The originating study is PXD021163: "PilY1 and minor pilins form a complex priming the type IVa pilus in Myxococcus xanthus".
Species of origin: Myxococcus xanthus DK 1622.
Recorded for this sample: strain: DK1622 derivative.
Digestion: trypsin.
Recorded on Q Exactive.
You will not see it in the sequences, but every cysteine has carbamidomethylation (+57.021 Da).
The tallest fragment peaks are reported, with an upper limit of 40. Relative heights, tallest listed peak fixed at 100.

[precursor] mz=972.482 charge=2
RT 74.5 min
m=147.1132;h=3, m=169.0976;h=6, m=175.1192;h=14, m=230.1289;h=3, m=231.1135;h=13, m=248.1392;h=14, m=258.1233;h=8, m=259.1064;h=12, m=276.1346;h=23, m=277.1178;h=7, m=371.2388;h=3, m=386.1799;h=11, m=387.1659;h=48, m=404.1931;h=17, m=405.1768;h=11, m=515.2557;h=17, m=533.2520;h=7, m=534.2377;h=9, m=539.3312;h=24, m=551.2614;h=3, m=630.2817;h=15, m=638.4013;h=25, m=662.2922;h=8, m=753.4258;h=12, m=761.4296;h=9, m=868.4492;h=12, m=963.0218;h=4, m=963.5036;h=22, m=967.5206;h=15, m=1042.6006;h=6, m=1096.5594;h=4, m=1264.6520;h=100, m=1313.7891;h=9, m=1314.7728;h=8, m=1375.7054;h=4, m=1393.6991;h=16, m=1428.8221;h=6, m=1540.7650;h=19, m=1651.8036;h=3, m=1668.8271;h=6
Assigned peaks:
175.1192 → y1
371.2388 → y3
539.3312 → y5
638.4013 → y6
753.4258 → y7
868.4492 → y8
967.5206 → y9
1096.5594 → y10
1264.6520 → y12
1393.6991 → y13
1540.7650 → y14
1668.8271 → y15
276.1346 → b2
404.1931 → b3
551.2614 → b4
1651.8036 → y15-NH3
258.1233 → b2-H2O
259.1064 → b2-NH3
386.1799 → b3-H2O
387.1659 → b3-NH3
533.2520 → b4-H2O
534.2377 → b4-NH3
662.2922 → b5-H2O
248.1392 → a2
169.0976 → internal-PA
277.1178 → internal-FE
405.1768 → internal-QFE
Ranked matches:
- QFQFEPAEVDDVPAPVR - 99%
PTMs: none
Monoisotopic mass: 1942.9425 Da
Explained intensity: 79%
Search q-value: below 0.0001
From protein: TonB family protein (MXAN_0856, Q1DE06)
Observed mass: 1942.949 Da
Stretches of unproven order: Q1-F2, P6-A7, P13-A14, P15-V16